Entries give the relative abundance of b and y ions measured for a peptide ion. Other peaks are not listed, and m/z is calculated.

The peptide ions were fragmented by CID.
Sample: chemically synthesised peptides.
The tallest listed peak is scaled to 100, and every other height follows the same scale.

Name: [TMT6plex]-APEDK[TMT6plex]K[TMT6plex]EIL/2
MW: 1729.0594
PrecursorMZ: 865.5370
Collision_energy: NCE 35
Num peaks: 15
301.2073 16 b1
527.3027 7 b3
544.8758 70 y5++
602.3893 10 y6++
642.3297 61 b4
678.9263 15 b6++
715.4370 100 y8++
731.4865 3 y4
743.4476 92 b7++
799.9897 70 b8++
999.5875 3 b5
1088.7444 64 y5
1203.7712 8 y6
1332.8138 2 y7
1429.8667 38 y8

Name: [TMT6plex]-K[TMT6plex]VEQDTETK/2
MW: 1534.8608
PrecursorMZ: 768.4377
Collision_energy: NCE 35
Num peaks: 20
248.1605 7 y2
297.1425 1 y5++
377.2031 13 y3
425.6931 1 y7++
472.3025 3 b4++
475.2273 19 y8++
529.8160 2 b5++
580.3398 7 b6++
587.4281 100 b1
593.2777 7 y5
644.8611 4 b7++
686.4965 4 b2
695.3849 3 b8++
721.3363 6 y6
815.5391 3 b3
943.5977 4 b4
949.4473 77 y8
1058.6246 1 b5
1159.6724 12 b6
1288.7148 17 b7

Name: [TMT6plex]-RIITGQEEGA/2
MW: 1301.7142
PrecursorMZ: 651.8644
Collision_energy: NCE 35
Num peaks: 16
385.7579 2 b5++
386.2713 6 b1
449.7872 8 b6++
499.3554 4 b2
514.3085 56 b7++
533.2202 2 y5
578.8298 100 b8++
590.2416 4 y6
607.3406 46 b9++
612.4395 14 b3
691.2893 4 y7
713.4871 4 b4
770.5086 4 b5
898.5671 16 b6
1027.6097 10 b7
1156.6523 2 b8

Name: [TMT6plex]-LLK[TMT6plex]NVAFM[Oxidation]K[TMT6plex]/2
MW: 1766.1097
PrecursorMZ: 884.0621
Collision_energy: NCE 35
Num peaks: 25
343.2543 35 b1
371.2120 2 y4++
376.2757 72 y1
456.3383 26 b2
464.3232 7 b4++
477.7676 1 y6++
513.8574 8 b5++
523.3112 23 y2
549.3760 15 b6++
622.9102 15 b7++
656.3966 26 y7++
670.3796 33 y3
696.4279 19 b8++
712.9386 29 y8++
741.4167 46 y4
813.5963 83 b3
840.4851 47 y5
927.6392 69 b4
954.5280 41 y6
1026.7075 92 b5
1097.7446 100 b6
1244.8131 80 b7
1311.7859 23 y7
1391.8485 24 b8
1424.8700 22 y8

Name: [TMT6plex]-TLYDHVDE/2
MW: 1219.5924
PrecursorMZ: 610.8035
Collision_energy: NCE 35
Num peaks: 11
263.0874 2 y2
362.1558 2 y3
430.2292 100 b5++
444.3019 3 b2
445.6982 1 y7++
479.7634 39 b6++
499.2147 4 y4
537.2769 77 b7++
722.3922 28 b4
859.4511 15 b5
958.5195 1 b6

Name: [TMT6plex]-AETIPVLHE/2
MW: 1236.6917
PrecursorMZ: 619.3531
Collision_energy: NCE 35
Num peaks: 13
249.1396 4 y4++
285.1194 33 y2
398.2034 14 y3
430.2499 5 b2
497.2718 1 y4
531.2976 22 b3
545.8265 66 b8++
594.3246 27 y5
644.3817 44 b4
741.4344 3 b5
808.4564 3 y7
840.5028 46 b6
953.5869 100 b7